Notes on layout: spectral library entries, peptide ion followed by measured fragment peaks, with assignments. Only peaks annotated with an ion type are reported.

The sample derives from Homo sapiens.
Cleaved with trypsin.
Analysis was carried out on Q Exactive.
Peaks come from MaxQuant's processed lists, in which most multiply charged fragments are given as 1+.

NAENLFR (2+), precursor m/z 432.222
102.055	15	Imm-E
112.087	10	Imm-R-NH3
120.081	73	Imm-F
158.093	73	a2+
169.061	11	b2-NH3+
175.119	100	y1+
186.088	20	b2+
305.161	10	y2-NH3+
322.188	15	y2+
435.271	9	y3+
549.315	56	y4+
660.345	11	y5-H2O+
678.357	50	y5+
749.392	16	y6+
Chance of being right: 99%

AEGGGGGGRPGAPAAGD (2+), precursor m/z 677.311
102.055	22	Imm-E
134.045	30	y1+
173.057	7	y2-H2O+
173.093	100	a2+
191.067	41	y2+
201.087	69	b2+
226.117	13	internal PGA
240.135	32	internal APA
258.109	10	b3+
262.104	27	y3+
297.155	9	internal GAPA
430.193	83	y5+
501.232	9	y6+
655.305	21	y8+
699.316	30	b9+
835.387	12	b11-H2O+
853.391	10	b11+
868.425	13	y10+
896.434	43	a12+
924.432	62	b12+
982.466	26	y12+
1021.480	16	b13+
1039.489	26	y13+
1092.514	20	b14+
1096.511	15	y14+
1153.532	57	y15+
Chance of being right: 99%